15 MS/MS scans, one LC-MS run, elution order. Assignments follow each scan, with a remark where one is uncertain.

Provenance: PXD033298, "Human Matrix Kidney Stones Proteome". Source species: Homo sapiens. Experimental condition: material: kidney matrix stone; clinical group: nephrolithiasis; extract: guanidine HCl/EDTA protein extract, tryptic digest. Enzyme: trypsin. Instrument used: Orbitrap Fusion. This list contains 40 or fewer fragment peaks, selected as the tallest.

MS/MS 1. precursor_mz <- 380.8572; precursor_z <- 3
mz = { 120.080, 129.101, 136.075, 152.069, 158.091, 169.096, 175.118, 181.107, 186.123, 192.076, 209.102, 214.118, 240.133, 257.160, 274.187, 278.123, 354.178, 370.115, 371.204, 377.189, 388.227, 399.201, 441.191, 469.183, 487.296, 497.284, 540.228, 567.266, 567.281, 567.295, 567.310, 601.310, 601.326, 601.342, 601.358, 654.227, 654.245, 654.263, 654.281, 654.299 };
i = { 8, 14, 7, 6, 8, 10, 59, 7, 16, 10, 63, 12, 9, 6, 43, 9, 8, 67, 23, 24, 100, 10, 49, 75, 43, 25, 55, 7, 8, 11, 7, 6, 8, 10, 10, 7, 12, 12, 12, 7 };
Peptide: AHC[+58.0055]VANVNVR (90%)
Assignments: y1-NH3 (158.091); y1 (175.118); a2 (181.107); internal-NV-CO (186.123); b2 (209.102); internal-NV (214.118); y2-NH3 (257.160); y2 (274.187); b3 (370.115); y3-NH3 (371.204); y3 (388.227); a4 (441.191); b4 (469.183); y4 (487.296); y5 (601.342); b6 (654.263)

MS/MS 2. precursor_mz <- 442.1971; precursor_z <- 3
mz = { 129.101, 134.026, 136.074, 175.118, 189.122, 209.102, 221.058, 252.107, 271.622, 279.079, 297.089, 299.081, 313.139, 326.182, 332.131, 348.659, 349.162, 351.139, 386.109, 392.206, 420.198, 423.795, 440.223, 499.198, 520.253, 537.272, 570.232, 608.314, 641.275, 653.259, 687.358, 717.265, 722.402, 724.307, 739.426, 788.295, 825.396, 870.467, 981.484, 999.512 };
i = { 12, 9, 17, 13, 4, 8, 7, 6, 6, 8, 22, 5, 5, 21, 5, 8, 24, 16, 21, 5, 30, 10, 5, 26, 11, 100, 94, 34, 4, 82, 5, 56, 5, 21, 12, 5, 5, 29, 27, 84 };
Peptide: SC[+58.0055]HLAM[+15.9949]APNHAV (90%)
Assignments: y2 (189.122); internal-HA (209.102); a2 (221.058); internal-NH (252.107); internal-C[+58.0055]H (299.081); y3 (326.182); internal-PNH (349.162); b3 (386.109); internal-APNH (420.198); y4 (440.223); b4 (499.198); y5-NH3 (520.253); y5 (537.272); b5 (570.232); y6 (608.314); b6 (717.265); b7-CH4SO (724.307); b7 (788.295)

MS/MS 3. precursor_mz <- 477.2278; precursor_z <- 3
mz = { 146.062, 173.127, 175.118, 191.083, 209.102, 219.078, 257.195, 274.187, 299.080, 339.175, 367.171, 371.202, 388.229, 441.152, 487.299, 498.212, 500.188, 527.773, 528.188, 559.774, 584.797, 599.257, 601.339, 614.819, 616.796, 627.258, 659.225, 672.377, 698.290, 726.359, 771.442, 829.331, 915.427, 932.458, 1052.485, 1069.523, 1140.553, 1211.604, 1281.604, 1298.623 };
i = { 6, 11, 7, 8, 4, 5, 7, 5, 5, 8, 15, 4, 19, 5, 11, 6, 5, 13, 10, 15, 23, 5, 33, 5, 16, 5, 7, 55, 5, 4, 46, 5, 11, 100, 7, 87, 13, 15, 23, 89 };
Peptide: MSAAHC[+58.0055]VANVNVR (90%)
Assignments: y1 (175.118); a2 (191.083); internal-AH (209.102); b2 (219.078); y2 (274.187); internal-HC[+58.0055] (299.080); internal-SAAH (367.171); y3-NH3 (371.202); y3 (388.229); internal-AAHC[+58.0055] (441.152); y4 (487.299); b5 (498.212); y5 (601.339); b6 (659.225); y6 (672.377); y7 (771.442); b8 (829.331); y8-NH3 (915.427); y8 (932.458); y9-NH3 (1052.485); y9 (1069.523); y10 (1140.553); y12-NH3 (1281.604); y12 (1298.623)

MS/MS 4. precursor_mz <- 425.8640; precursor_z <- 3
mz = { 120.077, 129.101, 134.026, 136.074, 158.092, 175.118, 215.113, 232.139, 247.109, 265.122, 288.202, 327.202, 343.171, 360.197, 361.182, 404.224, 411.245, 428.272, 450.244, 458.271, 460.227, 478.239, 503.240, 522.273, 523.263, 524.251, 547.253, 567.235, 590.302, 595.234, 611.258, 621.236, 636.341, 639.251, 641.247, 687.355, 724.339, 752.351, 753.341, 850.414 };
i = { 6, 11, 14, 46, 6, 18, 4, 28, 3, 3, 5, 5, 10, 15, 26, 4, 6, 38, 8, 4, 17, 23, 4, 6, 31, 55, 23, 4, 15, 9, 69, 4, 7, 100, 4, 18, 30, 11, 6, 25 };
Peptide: RYGTC[+58.0055]IYQ[+0.9840]GR (90%)
Assignments: imm Y (136.074); y1-NH3 (158.092); y1 (175.118); y2-NH3 (215.113); y2 (232.139); y3-H2O (343.171); y3 (361.182); a4 (450.244); b4-H2O (460.227); b4 (478.239); y4 (524.251); a5 (611.258); b5-H2O (621.236); b5 (639.251); a6 (724.339); b6 (752.351)

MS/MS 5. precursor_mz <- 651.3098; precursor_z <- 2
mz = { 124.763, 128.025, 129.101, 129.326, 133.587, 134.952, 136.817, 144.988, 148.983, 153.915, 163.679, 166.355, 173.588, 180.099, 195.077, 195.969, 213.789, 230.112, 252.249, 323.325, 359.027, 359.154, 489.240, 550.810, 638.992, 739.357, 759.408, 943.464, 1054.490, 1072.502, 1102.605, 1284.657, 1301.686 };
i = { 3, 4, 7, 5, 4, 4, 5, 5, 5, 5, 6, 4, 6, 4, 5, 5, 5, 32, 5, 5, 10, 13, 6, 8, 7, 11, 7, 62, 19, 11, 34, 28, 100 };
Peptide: TQEPTQQHFSV (75%) or something unlisted (25%)
Assignments: b2 (230.112); b3 (359.154); y4 (489.240); y8 (943.464); y9-H2O (1054.490); y9 (1072.502)

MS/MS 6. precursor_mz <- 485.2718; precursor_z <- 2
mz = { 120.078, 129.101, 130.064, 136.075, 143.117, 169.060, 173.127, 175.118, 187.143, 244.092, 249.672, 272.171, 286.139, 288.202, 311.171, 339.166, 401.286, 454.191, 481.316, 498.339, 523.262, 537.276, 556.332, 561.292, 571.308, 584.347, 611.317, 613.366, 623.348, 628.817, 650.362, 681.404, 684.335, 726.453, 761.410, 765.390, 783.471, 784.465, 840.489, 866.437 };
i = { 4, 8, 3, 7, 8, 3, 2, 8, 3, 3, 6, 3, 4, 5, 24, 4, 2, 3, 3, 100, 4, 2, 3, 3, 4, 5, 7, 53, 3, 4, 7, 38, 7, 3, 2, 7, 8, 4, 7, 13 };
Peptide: EGGIDPILR (98%)
Assignments: b2-H2O (169.060); y1 (175.118); b3 (244.092); y4^2 (249.672); internal-GID (286.139); y2 (288.202); b4-H2O (339.166); y3 (401.286); b5-H2O (454.191); y4-NH3 (481.316); y4 (498.339); y5 (613.366); y6 (726.453); y7 (783.471); y8 (840.489)

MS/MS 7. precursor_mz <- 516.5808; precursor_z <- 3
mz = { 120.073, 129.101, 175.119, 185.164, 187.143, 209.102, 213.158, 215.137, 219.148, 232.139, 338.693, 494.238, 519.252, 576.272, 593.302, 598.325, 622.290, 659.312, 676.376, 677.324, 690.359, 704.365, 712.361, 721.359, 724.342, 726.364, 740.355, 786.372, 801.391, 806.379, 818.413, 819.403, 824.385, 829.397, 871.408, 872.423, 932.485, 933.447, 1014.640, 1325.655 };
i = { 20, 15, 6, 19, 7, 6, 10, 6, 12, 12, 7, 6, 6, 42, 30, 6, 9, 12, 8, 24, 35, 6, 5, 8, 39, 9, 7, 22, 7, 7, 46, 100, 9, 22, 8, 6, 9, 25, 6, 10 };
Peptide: AHIGDVMFTGTADGR (99%)
Assignments: y1 (175.119); b2 (209.102); y2 (232.139); b5 (494.238); y5 (519.252); y6 (576.272); b6 (593.302); y7-H2O (659.312); y7 (677.324); b7 (724.342); y8-H2O (806.379); y8 (824.385); b8 (871.408)

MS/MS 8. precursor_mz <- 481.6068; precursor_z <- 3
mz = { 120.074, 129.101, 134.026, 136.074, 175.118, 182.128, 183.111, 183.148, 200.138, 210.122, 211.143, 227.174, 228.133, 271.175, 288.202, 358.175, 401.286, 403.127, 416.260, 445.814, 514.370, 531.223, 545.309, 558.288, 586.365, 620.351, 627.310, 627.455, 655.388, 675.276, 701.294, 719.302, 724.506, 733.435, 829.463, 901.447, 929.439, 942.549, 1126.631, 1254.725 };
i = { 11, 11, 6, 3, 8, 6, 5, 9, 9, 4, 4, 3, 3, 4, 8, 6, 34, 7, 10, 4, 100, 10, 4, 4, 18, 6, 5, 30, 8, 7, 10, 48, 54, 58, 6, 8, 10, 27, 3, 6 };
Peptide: STKPGSC[+58.0055]PIILIR (90%)
Assignments: y1 (175.118); internal-PI-CO (183.148); internal-PI (211.143); internal-II (227.174); y2-NH3 (271.175); y2 (288.202); y3 (401.286); internal-PGSC[+58.0055] (403.127); y4 (514.370); b6 (558.288); y5 (627.455); b7-H2O (701.294); b7 (719.302); y6 (724.506); a9 (901.447); b9 (929.439); y10 (1126.631); y11 (1254.725)

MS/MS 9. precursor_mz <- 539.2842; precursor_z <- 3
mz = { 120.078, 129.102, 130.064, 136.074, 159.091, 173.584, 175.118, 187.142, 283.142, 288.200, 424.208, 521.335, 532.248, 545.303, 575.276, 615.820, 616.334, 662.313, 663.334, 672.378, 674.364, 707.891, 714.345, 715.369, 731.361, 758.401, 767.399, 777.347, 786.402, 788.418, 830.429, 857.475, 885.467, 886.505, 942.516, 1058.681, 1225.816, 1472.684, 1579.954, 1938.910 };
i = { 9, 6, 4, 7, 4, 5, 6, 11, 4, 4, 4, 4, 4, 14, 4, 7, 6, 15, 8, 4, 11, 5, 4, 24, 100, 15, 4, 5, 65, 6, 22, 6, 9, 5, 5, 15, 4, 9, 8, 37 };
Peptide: ARVVWCAVGEQELR (90%)
Assignments: imm W (159.091); y1 (175.118); y2 (288.200); y4 (545.303); b6 (715.369); y6 (731.361); b7 (786.402); y7 (830.429); a8 (857.475); b8 (885.467)

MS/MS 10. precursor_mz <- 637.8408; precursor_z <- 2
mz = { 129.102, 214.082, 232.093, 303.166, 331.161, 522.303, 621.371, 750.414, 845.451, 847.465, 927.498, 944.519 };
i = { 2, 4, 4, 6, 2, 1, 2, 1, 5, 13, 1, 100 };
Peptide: SSGVPPEVFTRV (99%)
Assignments: b3-H2O (214.082); b3 (232.093); a4 (303.166); b4 (331.161); y4 (522.303); y5 (621.371); y6 (750.414); y7 (847.465); y8-NH3 (927.498); y8 (944.519)

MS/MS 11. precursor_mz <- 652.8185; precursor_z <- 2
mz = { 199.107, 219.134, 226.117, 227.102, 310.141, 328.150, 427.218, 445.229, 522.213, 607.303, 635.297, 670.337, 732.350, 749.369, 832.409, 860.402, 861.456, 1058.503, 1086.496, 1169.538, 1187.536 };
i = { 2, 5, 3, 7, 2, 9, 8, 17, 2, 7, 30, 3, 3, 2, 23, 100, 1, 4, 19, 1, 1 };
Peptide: RFC[+58.0055]GLPQPETV (90%)
Assignments: internal-PE-CO (199.107); y2 (219.134); internal-PQ (226.117); internal-PE (227.102); internal-PET-H2O (310.141); internal-PET (328.150); y4-H2O (427.218); y4 (445.229); b4 (522.213); a5 (607.303); b5 (635.297); y6 (670.337); b6 (732.350); a7 (832.409); b7 (860.402); a9 (1058.503); b9 (1086.496); b10-H2O (1169.538); b10 (1187.536)

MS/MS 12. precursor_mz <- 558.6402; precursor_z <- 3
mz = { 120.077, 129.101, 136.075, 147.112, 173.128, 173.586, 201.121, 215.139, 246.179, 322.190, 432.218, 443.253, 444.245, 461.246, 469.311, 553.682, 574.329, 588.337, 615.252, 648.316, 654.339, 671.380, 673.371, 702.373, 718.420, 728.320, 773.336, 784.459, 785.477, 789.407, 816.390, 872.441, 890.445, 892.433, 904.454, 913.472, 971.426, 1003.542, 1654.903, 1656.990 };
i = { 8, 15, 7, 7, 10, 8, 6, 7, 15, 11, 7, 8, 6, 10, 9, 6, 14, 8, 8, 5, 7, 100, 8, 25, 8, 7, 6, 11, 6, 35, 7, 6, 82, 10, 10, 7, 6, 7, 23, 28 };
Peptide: DSLKNILTSNNIDVK (99%)
Assignments: y1-H2O (129.101); y1 (147.112); internal-SL-CO (173.128); internal-SL (201.121); internal-LT (215.139); y2 (246.179); b8^2 (443.253); b4 (444.245); internal-LKNI (469.311); y5 (588.337); b6-NH3 (654.339); b6 (671.380); y6 (702.373); b7 (784.459); y7 (789.407); y8-H2O (872.441); y8 (890.445); y9 (1003.542)

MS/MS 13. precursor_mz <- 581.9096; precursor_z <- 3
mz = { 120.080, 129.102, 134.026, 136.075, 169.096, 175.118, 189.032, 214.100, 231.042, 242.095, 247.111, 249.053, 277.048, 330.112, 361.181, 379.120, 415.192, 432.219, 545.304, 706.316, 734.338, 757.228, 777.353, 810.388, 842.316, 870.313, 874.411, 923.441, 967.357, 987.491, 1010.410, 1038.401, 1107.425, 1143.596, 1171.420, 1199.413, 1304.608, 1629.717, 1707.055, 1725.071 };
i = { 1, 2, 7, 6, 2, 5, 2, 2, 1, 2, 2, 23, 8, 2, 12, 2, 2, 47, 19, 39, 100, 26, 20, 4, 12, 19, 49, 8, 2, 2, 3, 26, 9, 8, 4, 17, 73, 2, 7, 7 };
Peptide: DC[+58.0055]YC[+58.0055]RIPAC[+58.0055]IAGER (90%)
Assignments: imm Y (136.075); internal-PA (169.096); y1 (175.118); a2 (249.053); b2 (277.048); internal-PAC[+58.0055] (330.112); y3 (361.181); b5^2 (379.120); y4-NH3 (415.192); y4 (432.219); y5 (545.304); y6 (706.316); y12^2 (734.338); b5 (757.228); y7 (777.353); a6 (842.316); b6 (870.313); y8 (874.411); b7 (967.357); y9 (987.491); a8 (1010.410); b8 (1038.401); y10 (1143.596); a9 (1171.420); b9 (1199.413); y11 (1304.608)

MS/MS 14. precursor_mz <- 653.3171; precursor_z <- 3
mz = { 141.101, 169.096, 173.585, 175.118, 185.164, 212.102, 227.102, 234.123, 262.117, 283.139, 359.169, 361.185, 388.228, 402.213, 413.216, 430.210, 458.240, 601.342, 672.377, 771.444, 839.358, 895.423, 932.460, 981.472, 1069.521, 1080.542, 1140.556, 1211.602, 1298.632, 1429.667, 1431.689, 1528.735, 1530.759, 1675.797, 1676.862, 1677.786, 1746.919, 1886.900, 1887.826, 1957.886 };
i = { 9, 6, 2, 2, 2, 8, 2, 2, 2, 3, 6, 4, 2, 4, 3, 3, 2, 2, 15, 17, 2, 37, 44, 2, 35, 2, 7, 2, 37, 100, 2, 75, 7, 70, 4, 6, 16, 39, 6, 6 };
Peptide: APNFVMSAAHC[+58.0055]VANVNVR (90%)
Assignments: a2 (141.101); b2 (169.096); y1 (175.118); internal-PN (212.102); internal-NF-CO (234.123); internal-NF (262.117); b3 (283.139); internal-PNF (359.169); internal-NFV (361.185); y3 (388.228); a4 (402.213); b4 (430.210); internal-PNFV (458.240); y5 (601.342); y6 (672.377); y7 (771.444); y16^2 (895.423); y8 (932.460); y9 (1069.521); y10 (1140.556); y11 (1211.602); y12 (1298.632); y13 (1429.667); y14 (1528.735); y15 (1675.797); y17 (1886.900)

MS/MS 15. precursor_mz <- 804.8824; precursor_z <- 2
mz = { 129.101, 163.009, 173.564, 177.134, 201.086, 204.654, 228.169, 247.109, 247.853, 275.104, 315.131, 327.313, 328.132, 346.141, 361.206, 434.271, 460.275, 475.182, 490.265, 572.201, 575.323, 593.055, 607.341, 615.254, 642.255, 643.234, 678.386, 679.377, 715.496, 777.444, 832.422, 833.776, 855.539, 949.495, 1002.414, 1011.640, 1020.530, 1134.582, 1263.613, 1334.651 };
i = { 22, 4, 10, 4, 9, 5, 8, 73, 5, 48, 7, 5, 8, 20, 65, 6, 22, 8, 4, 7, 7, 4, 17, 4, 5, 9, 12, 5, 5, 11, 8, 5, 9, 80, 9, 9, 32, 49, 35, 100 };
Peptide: C[+58.0055]LAENAGDVAFVKDV (90%)
Assignments: internal-AE (201.086); internal-VK (228.169); a2 (247.109); b2 (275.104); internal-AEN (315.131); b3-H2O (328.132); b3 (346.141); y3 (361.206); y4 (460.275); b4 (475.182); internal-FVKD (490.265); b5-NH3 (572.201); y5 (607.341); b6-H2O (642.255); b6-NH3 (643.234); y7 (777.444); y9 (949.495); b10 (1002.414); y10 (1020.530); y11 (1134.582); y12 (1263.613); y13 (1334.651)